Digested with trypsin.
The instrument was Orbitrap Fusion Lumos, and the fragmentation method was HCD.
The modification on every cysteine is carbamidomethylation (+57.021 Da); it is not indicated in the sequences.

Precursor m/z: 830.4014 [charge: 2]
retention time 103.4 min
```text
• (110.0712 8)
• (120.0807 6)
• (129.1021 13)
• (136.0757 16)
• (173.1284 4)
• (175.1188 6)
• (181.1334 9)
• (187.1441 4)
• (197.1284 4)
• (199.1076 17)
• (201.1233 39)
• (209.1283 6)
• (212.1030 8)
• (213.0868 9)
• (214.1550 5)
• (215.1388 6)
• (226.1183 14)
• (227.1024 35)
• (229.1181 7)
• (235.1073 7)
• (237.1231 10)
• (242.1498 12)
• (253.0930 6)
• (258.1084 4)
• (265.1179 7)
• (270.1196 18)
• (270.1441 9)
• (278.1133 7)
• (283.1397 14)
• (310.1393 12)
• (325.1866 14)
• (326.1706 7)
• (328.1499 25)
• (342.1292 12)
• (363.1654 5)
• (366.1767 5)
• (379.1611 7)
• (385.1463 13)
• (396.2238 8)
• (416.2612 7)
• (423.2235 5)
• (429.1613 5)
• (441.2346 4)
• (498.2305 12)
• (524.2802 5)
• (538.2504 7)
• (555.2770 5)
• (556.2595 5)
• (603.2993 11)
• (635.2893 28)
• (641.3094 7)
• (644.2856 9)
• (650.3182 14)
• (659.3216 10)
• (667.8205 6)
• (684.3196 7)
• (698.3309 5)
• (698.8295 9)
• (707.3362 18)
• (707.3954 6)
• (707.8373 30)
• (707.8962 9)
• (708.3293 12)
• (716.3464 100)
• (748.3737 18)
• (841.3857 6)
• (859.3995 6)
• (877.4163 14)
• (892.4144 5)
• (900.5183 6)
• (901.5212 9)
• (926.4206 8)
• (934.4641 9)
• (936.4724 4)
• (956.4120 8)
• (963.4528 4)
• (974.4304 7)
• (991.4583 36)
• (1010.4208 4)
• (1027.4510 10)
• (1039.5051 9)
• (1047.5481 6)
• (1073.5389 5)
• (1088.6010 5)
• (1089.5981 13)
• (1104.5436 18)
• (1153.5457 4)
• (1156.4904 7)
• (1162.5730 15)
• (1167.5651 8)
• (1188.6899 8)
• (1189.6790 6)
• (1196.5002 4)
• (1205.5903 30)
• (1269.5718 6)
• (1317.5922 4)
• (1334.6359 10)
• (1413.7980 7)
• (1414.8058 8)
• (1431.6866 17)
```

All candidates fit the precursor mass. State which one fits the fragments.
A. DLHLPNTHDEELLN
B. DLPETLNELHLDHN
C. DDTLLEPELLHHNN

B

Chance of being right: 99%
Matched peaks:
  716.35 y(12)++
  201.12 a(2)
  991.46 y(8)
  227.10 internal-PE
  1205.59 y(10)
  707.84 y(12)-NH3++
  635.29 y(5)
  328.15 internal-PET
  707.34 y(12)-H2O++
  1104.54 y(9)
  748.37 y(6)
  270.12 y(2)
  199.11 internal-PE-CO
  1431.69 y(12)
  1162.57 b(10)
  877.42 y(7)
  385.15 y(3)
  498.23 y(4)
  310.14 internal-PET-H2O
  603.30 y(10)++
  1334.64 y(11)
  110.07 immonium H
  229.12 b(2)
  326.17 b(3)
  684.32 internal-PETLNE
  974.43 y(8)-NH3
  538.25 b(5)-H2O
  215.14 internal-TL
  859.40 y(7)-H2O
  667.82 y(11)++
  253.09 y(2)-NH3
  556.26 b(5)
  366.18 internal-HLD
  555.28 internal-PETLN
  187.14 internal-TL-CO
  441.23 internal-LPET
  197.13 internal-TL-H2O